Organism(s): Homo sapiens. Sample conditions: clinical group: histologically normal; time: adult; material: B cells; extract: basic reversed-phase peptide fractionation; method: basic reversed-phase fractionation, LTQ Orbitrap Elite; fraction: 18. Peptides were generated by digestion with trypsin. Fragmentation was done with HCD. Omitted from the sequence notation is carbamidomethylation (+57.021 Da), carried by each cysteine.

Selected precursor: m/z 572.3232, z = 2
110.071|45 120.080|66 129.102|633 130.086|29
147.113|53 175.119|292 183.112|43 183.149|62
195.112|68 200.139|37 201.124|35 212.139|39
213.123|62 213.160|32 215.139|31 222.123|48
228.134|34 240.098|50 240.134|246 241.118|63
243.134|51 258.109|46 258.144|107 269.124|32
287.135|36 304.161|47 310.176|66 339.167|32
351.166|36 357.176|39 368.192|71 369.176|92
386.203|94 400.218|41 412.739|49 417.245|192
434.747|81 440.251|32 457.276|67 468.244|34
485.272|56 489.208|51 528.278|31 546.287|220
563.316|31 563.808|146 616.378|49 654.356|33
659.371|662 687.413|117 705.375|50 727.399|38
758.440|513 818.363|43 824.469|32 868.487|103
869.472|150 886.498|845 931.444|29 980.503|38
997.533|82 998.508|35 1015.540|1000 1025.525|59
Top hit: KEQVLELER - 99%
PTMs: none
Elemental formula: C49H86N14O17
Theoretical neutral mass: 1142.6295 Da
Explained intensity: 75%
Species: Homo sapiens
Observed mass: 1142.632 Da
Peak labels:
- 1015.540: y8
- 886.498: y7
- 659.371: y5
- 758.440: y6
- 175.119: y1
- 240.134: b2-H2O
- 546.287: y4
- 417.245: y3
- 869.472: y7-NH3
- 563.808: p-NH3²⁺
- 258.144: b2
- 868.487: y7-H2O
- 386.203: b3
- 369.176: b3-NH3
- 997.533: y8-H2O
- 434.747: y7-H2O²⁺
- 368.192: b3-H2O
- 457.276: a4
- 241.118: b2-NH3
- 485.272: b4
- 243.134: int(LE)
- 240.098: int(EQ-H2O)
- 304.161: y2
- 258.109: int(EQ)
- 400.218: y3-NH3
- 357.176: int(EQV)
- 727.399: b6
- 200.139: int(QV-CO)
- 287.135: y2-NH3
- 998.508: y8-NH3
- 228.134: int(QV)
- 468.244: b4-NH3
- 213.160: int(VL)
- 339.167: int(EQV-H2O)
- 563.316: p-H2O²⁺
- 215.139: int(LE-CO)
- 528.278: y4-H2O